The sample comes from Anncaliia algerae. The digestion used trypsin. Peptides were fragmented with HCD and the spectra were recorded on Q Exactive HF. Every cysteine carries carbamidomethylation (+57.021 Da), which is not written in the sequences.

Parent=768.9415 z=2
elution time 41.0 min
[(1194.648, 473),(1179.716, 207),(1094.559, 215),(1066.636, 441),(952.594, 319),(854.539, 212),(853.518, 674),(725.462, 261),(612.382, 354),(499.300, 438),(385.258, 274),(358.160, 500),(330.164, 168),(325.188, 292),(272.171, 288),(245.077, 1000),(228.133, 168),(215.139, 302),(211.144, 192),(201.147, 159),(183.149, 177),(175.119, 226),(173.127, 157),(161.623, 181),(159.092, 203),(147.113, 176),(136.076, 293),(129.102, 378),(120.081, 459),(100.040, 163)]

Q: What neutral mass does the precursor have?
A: The expression (m/z − 1.00728) × 2 evaluates to 1535.868 Da.

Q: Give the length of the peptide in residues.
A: 13 residues.

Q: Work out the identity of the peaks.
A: 175.119 -> y1, 183.149 -> PL-CO internal, 211.144 -> PL internal, 228.133 -> LN internal, 245.077 -> b2, 325.188 -> INP internal, 330.164 -> a3, 358.160 -> b3, 385.258 -> y3, 499.300 -> y4, 612.382 -> y5, 725.462 -> y6, 853.518 -> y7, 952.594 -> y8, 1066.636 -> y9, 1179.716 -> y10

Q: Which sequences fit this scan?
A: DEILNVQLINPLR [99%]